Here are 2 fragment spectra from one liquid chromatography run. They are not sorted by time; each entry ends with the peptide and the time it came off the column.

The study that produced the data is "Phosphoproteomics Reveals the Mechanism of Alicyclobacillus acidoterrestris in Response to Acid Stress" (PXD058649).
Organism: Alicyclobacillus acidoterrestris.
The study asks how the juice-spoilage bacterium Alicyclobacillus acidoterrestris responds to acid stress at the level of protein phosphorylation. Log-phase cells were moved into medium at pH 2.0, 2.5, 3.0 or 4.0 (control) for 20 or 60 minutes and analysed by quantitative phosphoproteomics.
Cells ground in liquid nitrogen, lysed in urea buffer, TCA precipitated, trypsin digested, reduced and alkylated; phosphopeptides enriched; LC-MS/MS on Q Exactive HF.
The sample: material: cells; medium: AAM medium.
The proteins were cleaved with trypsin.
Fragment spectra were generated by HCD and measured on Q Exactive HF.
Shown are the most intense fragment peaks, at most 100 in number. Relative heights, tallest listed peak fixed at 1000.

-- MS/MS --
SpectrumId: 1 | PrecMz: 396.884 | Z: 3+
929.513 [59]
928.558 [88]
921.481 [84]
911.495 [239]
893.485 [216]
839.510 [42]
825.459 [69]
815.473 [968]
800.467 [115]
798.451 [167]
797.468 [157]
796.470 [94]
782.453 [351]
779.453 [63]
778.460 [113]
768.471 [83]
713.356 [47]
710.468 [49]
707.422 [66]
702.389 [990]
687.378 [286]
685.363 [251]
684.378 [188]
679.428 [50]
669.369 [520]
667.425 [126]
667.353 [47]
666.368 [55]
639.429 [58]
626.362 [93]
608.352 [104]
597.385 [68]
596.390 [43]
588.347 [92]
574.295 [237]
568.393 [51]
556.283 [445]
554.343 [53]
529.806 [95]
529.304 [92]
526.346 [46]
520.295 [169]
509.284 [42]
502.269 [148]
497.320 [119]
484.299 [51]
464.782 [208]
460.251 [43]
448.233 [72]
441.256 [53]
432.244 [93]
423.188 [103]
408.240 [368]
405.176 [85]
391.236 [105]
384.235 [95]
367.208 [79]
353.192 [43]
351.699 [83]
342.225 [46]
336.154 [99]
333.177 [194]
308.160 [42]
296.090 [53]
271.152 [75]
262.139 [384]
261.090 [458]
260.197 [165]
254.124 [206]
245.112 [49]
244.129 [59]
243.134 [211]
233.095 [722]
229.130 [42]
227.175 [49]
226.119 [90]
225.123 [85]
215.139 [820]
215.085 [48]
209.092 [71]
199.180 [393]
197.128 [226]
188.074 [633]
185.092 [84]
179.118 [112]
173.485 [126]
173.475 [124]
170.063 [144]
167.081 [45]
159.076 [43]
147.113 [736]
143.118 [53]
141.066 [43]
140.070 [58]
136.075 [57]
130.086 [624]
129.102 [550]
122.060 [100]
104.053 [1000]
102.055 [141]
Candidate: MELINRVADK (prob. 0.99)
Fragment ions:
immonium E	102.055
immonium M	104.053
y1-18	129.102
y1-17	130.086
y1	147.113
internal LI-28	199.180
internal EL-28	215.139
internal EL-18	225.123
internal LI	227.175
a2	233.095
internal EL	243.134
y2-18	244.129
y2-17	245.112
b2	261.090
y2	262.139
internal NR	271.152
y3	333.177
y6^2	351.699
internal INR	384.235
y7^2	408.240
y4	432.244
internal NRVA	441.256
y8^2	464.782
internal LINR	497.320
y9-18^2	520.295
y9^2	529.304
y9^2 M+1	529.806
y5	588.347
y6-18	684.378
y6-17	685.363
y6	702.389
y7-18	797.468
y7-17	798.451
y7	815.473
y8	928.558
tR = 28.3 min

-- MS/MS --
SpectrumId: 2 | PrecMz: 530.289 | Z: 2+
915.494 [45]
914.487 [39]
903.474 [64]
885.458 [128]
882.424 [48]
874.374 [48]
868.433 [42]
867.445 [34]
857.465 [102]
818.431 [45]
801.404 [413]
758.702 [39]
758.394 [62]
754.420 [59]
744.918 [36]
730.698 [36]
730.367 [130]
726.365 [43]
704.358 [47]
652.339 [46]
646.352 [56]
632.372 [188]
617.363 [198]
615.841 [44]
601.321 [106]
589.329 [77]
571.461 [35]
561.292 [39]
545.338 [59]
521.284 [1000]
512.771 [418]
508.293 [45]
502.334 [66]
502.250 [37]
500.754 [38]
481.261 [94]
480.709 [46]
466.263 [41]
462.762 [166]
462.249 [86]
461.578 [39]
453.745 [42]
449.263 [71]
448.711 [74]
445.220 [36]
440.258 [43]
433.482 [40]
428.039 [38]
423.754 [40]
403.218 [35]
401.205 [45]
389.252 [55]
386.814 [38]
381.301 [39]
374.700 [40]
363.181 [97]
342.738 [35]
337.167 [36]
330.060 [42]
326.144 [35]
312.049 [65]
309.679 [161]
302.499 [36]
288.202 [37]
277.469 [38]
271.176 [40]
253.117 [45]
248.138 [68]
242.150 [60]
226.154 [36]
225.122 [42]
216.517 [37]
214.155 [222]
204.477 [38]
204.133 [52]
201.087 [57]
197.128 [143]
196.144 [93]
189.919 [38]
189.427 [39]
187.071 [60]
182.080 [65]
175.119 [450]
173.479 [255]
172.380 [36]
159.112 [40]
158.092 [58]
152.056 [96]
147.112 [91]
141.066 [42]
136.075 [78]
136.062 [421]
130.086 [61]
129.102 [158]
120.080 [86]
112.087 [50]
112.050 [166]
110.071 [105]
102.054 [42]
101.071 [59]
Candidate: QLAERVGMR (prob. 0.99)
Fragment ions:
a1	101.071
immonium E	102.054
immonium R-17	112.087
y1-17	158.092
y1	175.119
a2	214.155
b2-17	225.122
b2	242.150
y5^2	309.679
y3	363.181
y7-17^2	401.205
y4-17	445.220
y4	462.249
y8^2	466.263
prec-18^2	521.284
y5-17	601.321
y6-17	730.367
b7	754.420
y7-17	801.404
y7	818.431
a8	857.465
b8-18	867.445
b8-17	868.433
b8	885.458
y8-17	914.487
y8-17 M+1	915.494
tR = 18.9 min